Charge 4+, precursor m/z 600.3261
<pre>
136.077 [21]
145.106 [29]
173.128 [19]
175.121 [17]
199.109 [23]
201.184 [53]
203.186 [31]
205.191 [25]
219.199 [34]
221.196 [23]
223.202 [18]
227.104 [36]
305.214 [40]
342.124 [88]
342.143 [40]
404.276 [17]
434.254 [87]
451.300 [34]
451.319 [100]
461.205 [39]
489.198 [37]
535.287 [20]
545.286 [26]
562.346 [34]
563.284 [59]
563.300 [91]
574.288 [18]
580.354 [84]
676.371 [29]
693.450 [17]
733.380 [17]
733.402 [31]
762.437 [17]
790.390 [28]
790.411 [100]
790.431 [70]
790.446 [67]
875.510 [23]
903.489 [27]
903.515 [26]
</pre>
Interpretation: [iTRAQ8plex]-EELGGLPEDFLNSLEK[iTRAQ8plex]
Confidence in the match: 99%
Competing matches: none close
Formula: C93[13C]14H172N24[15N]2O35 | Monoisotopic mass: 2397.2889 Da | Precursor mass error: -5.7 ppm | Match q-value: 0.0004 | Precursor neutral mass: 2397.275 Da | Stretches of unproven order: P7-S13
Identified fragments: 305.214 [intact tag]; 434.254 [b1]; 451.319 [y1]; 489.198 [int PEDF]; 545.286 [b2-H2O]; 562.346 [y2-H2O]; 563.300 [b2]; 580.354 [y2]; 676.371 [b3]; 693.450 [y3]; 733.402 [b4]; 790.431 [b5]; 875.510 [a6]; 903.515 [b6]

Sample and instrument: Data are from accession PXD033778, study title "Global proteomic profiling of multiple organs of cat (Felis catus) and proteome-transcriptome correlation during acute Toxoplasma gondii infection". This sample is of Felis catus origin. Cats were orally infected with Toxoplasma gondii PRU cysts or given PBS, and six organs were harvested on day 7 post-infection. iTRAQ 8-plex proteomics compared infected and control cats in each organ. The sample was digested using trypsin. Note that the instrument was TripleTOF 5600.